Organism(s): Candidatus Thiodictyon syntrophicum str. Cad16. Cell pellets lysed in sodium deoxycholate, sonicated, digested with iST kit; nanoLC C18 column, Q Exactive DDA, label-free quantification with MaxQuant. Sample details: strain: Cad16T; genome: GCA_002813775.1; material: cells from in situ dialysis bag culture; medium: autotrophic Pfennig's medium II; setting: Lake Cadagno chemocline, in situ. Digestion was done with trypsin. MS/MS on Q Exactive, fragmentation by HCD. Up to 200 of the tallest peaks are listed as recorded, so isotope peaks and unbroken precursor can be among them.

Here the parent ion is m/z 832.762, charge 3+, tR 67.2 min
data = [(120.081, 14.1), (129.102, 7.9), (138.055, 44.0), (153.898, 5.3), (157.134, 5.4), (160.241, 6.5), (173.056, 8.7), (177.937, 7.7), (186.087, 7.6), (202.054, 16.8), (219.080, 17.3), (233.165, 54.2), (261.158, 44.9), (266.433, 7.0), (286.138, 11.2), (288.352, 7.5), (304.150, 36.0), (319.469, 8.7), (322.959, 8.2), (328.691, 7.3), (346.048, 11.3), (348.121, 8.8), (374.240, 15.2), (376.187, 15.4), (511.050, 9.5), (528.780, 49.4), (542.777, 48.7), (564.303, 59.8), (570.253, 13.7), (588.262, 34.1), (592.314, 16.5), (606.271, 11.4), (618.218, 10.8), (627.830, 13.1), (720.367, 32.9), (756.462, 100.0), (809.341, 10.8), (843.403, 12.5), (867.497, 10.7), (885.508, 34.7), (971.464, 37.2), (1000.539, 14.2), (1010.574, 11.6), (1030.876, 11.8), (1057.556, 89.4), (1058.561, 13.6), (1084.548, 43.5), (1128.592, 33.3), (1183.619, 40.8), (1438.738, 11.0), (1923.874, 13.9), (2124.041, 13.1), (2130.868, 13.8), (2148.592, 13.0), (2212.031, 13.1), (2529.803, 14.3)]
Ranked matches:
* AM[Oxidation]EEPLRQIVANAGDEPSVVLNK - 99%
Mods: oxidation on M2
Monoisotopic mass: 2495.2690 Da
Explained intensity: 54%
Neutral mass: 2495.264 Da
Order taken from the database: A1-M2, P5-R7, P17-V20, N22-K23
Peaks accounted for:
m/z 756.462: y7
m/z 1057.556: y10
m/z 542.777: b9^2
m/z 261.158: y2
m/z 1084.548: b9
m/z 1183.619: b10
m/z 971.464: b8
m/z 885.508: y8
m/z 1128.592: y11
m/z 720.367: b13^2
m/z 219.080: b2
m/z 592.314: b10^2
m/z 374.240: y3
m/z 1000.539: y9
m/z 1058.561: y10 isotope
m/z 627.830: b11^2
m/z 843.403: b7
m/z 1010.574: y19^2
m/z 867.497: y8-18
m/z 348.121: b3
m/z 173.056: internal-GD
m/z 129.102: y1-18
m/z 186.087: internal-AN